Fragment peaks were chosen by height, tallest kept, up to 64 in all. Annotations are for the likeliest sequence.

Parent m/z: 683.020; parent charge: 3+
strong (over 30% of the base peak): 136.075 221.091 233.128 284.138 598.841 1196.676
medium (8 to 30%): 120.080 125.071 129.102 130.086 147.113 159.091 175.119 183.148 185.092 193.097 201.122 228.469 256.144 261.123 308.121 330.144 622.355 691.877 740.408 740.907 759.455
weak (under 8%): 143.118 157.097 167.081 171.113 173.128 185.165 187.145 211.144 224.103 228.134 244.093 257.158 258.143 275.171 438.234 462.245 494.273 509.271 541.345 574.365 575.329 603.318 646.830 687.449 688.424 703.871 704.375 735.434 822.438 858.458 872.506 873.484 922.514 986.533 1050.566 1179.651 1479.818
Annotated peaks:
y1-H2O	129.102
y1-NH3	130.086
imm Y	136.075
y1	147.113
internal SP-CO	157.097
imm W	159.091
internal SP-H2O	167.081
internal PL-CO	183.148
internal SP	185.092
a2	193.097
internal PL	211.144
b2	221.091
internal LN	228.134
internal PY-CO	233.128
internal PW-CO	256.144
y2-H2O	257.158
y2-NH3	258.143
internal PY	261.123
y2	275.171
internal PW	284.138
b3	308.121
y3	438.234
internal PLNH	462.245
internal PWPL	494.273
y4	509.271
internal PLNHI	575.329
y10 2+	598.841
y5	622.355
y11 2+	691.877
y6	735.434
y12 2+	740.408
y12 2+ M+1	740.907
y8	986.533
y10-NH3	1179.651
y10	1196.676
y12	1479.818
Peptide candidates:
1. YGSPYPWPLNHILAYQK (99%)
Share of listed intensity explained: 73%
Bond coverage: 12 of 16
Taxon: Homo sapiens
Residues whose order the peaks leave open: Y1-G2, P4-Y5, P8-L9, N10-H11

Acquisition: Sample: Homo sapiens. Recorded for this sample: strain: HEK-293T; material: nuclear extract; extract: mNeonGreen-Trap immunoprecipitation. The protease here was trypsin. Recorded with HCD fragmentation (instrument: Orbitrap Exploris 480).